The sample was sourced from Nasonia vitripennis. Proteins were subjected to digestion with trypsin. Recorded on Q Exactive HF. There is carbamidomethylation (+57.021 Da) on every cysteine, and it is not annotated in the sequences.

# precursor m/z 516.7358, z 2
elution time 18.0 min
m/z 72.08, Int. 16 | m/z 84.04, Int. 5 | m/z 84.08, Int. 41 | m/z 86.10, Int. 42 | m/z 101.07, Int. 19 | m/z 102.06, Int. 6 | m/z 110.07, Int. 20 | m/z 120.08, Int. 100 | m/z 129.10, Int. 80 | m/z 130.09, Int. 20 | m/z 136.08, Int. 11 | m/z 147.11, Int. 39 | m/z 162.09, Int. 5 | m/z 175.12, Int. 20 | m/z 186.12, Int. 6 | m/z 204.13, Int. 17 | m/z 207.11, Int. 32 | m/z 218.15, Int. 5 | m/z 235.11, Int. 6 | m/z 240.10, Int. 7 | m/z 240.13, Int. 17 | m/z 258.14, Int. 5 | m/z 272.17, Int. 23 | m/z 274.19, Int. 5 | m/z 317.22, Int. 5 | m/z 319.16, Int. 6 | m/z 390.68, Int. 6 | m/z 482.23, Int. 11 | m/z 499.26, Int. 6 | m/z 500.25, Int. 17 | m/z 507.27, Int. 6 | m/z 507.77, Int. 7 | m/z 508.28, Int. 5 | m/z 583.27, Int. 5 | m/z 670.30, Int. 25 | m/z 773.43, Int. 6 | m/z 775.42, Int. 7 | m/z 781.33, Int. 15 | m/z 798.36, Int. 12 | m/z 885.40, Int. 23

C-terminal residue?
K (lysine).

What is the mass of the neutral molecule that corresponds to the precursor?
1031.457 Da, calculated as (m/z − 1.00728) × 2.

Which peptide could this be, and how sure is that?
FSQSTYGDK
How sure: 98%

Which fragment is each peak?
120.08 = immonium F, 129.10 = y1-18, 84.08 = immonium K-17, 147.11 = y1, 207.11 = a2, 670.30 = y6, 885.40 = y8, 130.09 = y1-17, 101.07 = immonium Q, 781.33 = y7-17, 798.36 = y7, 136.08 = immonium Y, 482.23 = y4, 319.16 = y3, 390.68 = y7-18^2+, 235.11 = b2, 84.04 = immonium Q-17, 583.27 = y5

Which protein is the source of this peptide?
UDP-glucose:glycoprotein glucosyltransferase (A0A7M7ITY8), residues 881 to 889 (not unique: other genes encoding it, 1).

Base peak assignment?
m/z 120.08, ion immonium F, the immonium ion of phenylalanine.